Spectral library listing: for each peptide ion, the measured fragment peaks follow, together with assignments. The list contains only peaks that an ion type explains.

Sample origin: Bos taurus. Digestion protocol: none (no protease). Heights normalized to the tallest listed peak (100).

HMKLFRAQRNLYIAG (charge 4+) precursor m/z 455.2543
1558.838 : 100 (b12)
1530.844 : 52 (a12)
1643.924 : 29 (a13)
1671.918 : 29 (b13)
1395.775 : 27 (b11)
1367.778 : 12 (a11)
1742.959 : 7 (b14)
1282.688 : 7 (b10)
1421.781 : 7 (y12)
110.071 : 6 (immonium H)
136.075 : 6 (immonium Y)
147.076 : 5 (y2)
269.105 : 3 (b2)
120.080 : 3 (immonium F)
1265.659 : 2 (b10-NH3)
1714.958 : 2 (a14)
1378.748 : 1 (b11-NH3)
Reliability: 0.99

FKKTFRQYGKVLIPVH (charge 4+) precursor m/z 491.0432
1961.139 : 100 (parent)
1284.717 : 30 (b10)
1685.978 : 27 (y14)
1383.785 : 20 (b11)
352.197 : 18 (y3)
1814.077 : 15 (y15)
1468.875 : 13 (a12)
156.076 : 12 (y1)
1355.785 : 12 (a11)
578.367 : 9 (y5)
1365.772 : 9 (b11-H2O)
1496.868 : 9 (b12)
465.280 : 8 (y4)
120.081 : 6 (immonium F)
1156.628 : 4 (b9)
110.071 : 4 (immonium H)
136.076 : 3 (immonium Y)
276.170 : 3 (b2)
655.389 : 3 (y11++)
Reliability: 0.99